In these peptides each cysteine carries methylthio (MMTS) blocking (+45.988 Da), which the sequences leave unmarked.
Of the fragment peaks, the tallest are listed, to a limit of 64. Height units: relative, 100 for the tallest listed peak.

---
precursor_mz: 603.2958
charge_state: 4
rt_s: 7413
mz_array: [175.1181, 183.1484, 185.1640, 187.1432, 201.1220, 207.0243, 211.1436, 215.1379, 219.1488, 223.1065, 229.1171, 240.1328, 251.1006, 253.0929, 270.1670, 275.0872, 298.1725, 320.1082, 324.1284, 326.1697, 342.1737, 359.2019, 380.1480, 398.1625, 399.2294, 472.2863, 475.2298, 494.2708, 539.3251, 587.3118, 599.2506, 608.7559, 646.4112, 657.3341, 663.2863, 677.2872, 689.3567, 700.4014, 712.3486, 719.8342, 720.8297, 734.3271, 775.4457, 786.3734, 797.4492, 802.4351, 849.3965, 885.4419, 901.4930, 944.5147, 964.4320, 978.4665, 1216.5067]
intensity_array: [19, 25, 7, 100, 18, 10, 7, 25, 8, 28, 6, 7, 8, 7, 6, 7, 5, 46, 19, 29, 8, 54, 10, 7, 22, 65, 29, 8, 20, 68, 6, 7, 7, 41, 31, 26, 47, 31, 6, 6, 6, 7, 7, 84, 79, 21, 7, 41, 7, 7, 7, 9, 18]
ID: DAHQFLHDHDHIFPLDLPSR
Confidence: 99%
Molecular formula: C109H156N32O31
Calculated mass: 2409.1614 Da
Precursor mass error: -3.0 ppm
Backbone bonds with an ion: 13 of 19
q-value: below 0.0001
Measured neutral mass: 2409.154 Da
Residues the ladder does not order: D1-H3, Q4-F5, L6-H7, H9-D10, P18-S19
Peak identities: 175.12 = y1, 298.17 = internal LPS, 324.13 = b3, 326.17 = internal PLD, 342.17 = y3-17, 359.20 = y3, 399.23 = y7(2+), 472.29 = y4, 587.31 = y5, 599.25 = b5, 608.76 = b10(2+), 677.29 = b11(2+), 700.40 = y6, 797.45 = y7, 849.40 = b7, 944.51 = y8, 964.43 = b8, 1216.51 = b10

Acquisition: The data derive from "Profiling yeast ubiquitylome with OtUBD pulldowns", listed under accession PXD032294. The biological source of the sample is Saccharomyces cerevisiae. Experimental condition: material: whole cell lysate, affinity pulldown eluate; medium: YPD; time: mid-exponential phase. Proteins were digested with trypsin. MS used: Q Exactive.